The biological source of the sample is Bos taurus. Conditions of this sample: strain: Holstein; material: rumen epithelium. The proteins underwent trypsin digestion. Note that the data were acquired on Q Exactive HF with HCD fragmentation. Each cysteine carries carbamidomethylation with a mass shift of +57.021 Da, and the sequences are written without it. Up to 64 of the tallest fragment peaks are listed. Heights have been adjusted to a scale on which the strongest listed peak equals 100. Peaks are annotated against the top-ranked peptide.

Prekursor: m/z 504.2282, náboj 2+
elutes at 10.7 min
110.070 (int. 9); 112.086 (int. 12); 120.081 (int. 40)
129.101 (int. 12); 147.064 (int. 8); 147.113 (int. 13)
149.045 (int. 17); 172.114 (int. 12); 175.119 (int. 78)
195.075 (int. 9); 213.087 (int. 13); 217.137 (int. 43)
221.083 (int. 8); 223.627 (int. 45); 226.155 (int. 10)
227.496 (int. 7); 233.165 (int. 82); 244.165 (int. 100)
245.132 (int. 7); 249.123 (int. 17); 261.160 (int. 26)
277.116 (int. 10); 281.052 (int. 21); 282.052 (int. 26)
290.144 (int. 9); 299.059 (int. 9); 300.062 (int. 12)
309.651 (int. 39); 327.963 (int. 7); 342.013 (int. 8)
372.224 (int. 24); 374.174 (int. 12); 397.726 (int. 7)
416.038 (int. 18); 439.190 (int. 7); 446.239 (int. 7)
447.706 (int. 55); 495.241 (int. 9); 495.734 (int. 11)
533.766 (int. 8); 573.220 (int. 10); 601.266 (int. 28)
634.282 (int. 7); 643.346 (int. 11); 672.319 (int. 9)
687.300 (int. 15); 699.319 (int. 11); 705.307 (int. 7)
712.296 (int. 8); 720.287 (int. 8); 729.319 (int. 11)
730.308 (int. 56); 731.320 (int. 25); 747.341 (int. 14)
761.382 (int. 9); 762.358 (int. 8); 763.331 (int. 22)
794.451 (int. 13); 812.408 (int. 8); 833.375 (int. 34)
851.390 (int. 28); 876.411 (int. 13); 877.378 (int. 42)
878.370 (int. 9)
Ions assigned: a2+ at 217.137, y3+ at 372.224, y6+ at 763.331, y7+ at 876.411, y1+ at 147.113, b3+ at 374.174, y1-H2O+ at 129.101, y5+ at 634.282, b2+ at 245.132
Call: MLEM(ox)DPQK, probability 80% / MLEM(ox)DQPK, probability 5%
The peaks leave doubt about the order of one residue pair.
Precursor neutral mass: 1006.442 Da